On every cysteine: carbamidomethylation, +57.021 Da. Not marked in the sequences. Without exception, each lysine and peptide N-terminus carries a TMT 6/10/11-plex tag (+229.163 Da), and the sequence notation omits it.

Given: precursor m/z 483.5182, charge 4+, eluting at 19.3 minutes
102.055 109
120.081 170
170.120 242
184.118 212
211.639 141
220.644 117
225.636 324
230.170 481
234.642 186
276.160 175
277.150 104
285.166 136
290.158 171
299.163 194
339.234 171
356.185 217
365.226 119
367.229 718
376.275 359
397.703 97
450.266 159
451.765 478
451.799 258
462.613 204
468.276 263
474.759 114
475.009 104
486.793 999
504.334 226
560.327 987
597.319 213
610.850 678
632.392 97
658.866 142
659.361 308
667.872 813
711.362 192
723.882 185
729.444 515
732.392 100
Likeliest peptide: HTENTFSRPGAGAK
Confidence: 0.99
Formula: C78[13C]8H137N23[15N]2O25
Calculated monoisotopic mass: 1930.0427 Da
Precursor mass error: +0.5 ppm
Share of listed intensity explained: 82%
Bonds covered: 10 of 13
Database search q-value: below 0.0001
Organism: Felis catus
Measured neutral mass: 1930.044 Da
Residues whose order the peaks leave open: S7-R8, G10-A11, G12-A13
Fragment ions: 102.06 imm(E) | 120.08 imm(F) | 184.12 b1++ | 225.64 b2-H2O++ | 230.17 intact tag | 234.64 b2++ | 290.16 b3-H2O++ | 299.16 b3++ | 339.23 a1 | 356.19 b4++ | 365.23 y6++ | 367.23 b1 | 376.28 y1 | 397.70 b5-H2O++ | 450.27 b2-H2O | 468.28 b2 | 486.79 y8++ | 504.33 y3 | 560.33 y9++ | 597.32 b3 | 610.85 y10++ | 632.39 y5 | 658.87 y11-H2O++ | 659.36 y11-NH3++ | 667.87 y11++ | 711.36 b4 | 723.88 y12-NH3++ | 729.44 y6 | 732.39 y12++

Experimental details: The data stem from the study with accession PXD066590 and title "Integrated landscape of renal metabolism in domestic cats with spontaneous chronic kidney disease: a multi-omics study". The sample was obtained from Felis catus. Conditions of this sample: material: kidney medulla. The digestion used trypsin. Mass spectrometer: Orbitrap Fusion Lumos.